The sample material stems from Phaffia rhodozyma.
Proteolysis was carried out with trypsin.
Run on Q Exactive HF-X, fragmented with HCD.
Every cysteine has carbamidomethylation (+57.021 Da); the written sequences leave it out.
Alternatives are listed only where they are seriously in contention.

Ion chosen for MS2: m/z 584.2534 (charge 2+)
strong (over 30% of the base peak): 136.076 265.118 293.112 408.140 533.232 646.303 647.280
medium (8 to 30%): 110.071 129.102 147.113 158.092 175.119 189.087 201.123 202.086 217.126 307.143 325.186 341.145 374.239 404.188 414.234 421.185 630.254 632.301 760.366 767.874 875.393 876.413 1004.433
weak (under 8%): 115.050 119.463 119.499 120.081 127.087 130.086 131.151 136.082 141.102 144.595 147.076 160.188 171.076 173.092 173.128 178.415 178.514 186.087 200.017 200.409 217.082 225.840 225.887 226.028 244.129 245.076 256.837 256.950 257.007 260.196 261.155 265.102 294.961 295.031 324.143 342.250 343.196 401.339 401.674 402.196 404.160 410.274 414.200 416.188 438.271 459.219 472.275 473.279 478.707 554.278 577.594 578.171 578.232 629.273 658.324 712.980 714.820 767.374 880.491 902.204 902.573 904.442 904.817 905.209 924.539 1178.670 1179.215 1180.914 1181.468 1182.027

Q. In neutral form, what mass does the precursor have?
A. 1166.492 Da, found by subtracting 1.00728 from the m/z and multiplying the difference by 2.

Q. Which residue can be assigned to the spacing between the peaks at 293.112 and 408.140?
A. The gap equals 115.028 and corresponds to aspartate (D), which has a residue mass of 115.027.

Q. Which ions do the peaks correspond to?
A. 147.113 [y1], 307.143 [y2], 421.185 [y3], 647.280 [y5], 324.143 [y5^2], 760.366 [y6], 875.393 [y7], 1004.433 [y8], 293.112 [b2], 408.140 [b3], 129.102 [y1-H2O], 130.086 [y1-NH3], 404.160 [y3-NH3], 629.273 [y5-H2O], 630.254 [y5-NH3], 265.118 [a2], 217.082 [internal ED-CO], 245.076 [internal ED], 341.145 [internal PEN], 136.076 [Y immonium]

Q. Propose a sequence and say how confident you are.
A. YEDLPENCK - 0.99

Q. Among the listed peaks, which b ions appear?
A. b2 and b3.